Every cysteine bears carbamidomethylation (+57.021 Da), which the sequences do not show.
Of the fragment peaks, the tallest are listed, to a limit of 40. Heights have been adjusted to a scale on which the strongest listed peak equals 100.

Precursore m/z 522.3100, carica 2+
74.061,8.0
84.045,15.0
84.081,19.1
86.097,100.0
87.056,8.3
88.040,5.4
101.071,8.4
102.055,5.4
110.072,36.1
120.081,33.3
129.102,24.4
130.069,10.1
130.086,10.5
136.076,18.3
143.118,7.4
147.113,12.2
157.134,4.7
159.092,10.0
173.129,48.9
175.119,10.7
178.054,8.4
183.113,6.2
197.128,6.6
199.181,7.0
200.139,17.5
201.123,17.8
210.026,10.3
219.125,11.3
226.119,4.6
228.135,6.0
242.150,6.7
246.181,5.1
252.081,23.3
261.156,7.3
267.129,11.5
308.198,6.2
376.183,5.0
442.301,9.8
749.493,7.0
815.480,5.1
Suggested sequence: SIILQIDNK
P(correct): 0.98
Monoisotopic mass: 1042.6023 Da | Explained intensity: 50% | Cleavages seen: 4 of 8 | Measured neutral mass: 1042.605 Da
Peak assignments: immonium Q-NH3 = 84.045 | immonium K-NH3 = 84.081 | immonium L/I = 86.097 | immonium N = 87.056 | immonium D = 88.040 | immonium Q = 101.071 | y1-H2O+ = 129.102 | y1-NH3+ = 130.086 | y1+ = 147.113 | a2+ = 173.129 | b2-H2O+ = 183.113 | b2+ = 201.123 | y2+ = 261.156 | y3+ = 376.183

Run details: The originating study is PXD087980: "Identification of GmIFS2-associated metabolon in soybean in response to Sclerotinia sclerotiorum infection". Sample organism: Glycine max. Conditions of this sample: strain: Williams 82; material: stem; genotype: GmIFS2-YFP transgenic; treatment: Sclerotinia sclerotiorum infection; extract: anti-GFP co-immunoprecipitation. Digestion enzyme: trypsin. The instrument was Q Exactive.